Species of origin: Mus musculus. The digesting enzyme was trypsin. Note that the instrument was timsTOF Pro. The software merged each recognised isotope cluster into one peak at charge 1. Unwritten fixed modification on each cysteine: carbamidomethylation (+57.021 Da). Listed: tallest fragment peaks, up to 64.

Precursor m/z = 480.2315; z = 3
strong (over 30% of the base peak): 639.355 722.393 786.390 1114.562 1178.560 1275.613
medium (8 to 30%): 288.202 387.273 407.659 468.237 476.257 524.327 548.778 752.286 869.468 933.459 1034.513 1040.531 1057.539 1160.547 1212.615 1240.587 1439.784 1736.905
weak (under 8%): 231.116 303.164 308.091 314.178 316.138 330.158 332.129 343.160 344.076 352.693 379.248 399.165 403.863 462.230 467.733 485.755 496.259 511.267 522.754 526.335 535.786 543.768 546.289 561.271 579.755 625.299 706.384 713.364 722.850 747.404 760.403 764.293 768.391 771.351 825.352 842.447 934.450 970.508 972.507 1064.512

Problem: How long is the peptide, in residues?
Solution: It contains 12 residues.

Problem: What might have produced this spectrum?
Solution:
* YPGSTFM[Oxidation]DHVLR - 99%

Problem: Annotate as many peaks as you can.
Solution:
m/z 288.202: y(2)
m/z 343.160: int(PGST)
m/z 387.273: y(3)
m/z 524.327: y(4)
m/z 561.271: y(9)++
m/z 639.355: y(5)
m/z 722.393: y(6)-CH4SO
m/z 786.390: y(6)
m/z 933.459: y(7)
m/z 970.508: y(8)-CH4SO
m/z 1034.513: y(8)
m/z 1057.539: y(9)-CH4SO
m/z 1114.562: y(10)-CH4SO
m/z 1160.547: y(10)-H2O
m/z 1178.560: y(10)
m/z 1275.613: y(11)

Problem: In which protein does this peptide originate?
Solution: ATP-citrate synthase (Acly, Q91V92), residues 682 to 693.

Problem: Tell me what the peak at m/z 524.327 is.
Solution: What appears at m/z 524.327 is y(4), namely the last 4 residues (HVLR), charge 1+.

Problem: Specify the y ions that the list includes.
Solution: y2, y3, y4, y5, y6, y7, y8, y9, y10 and y11.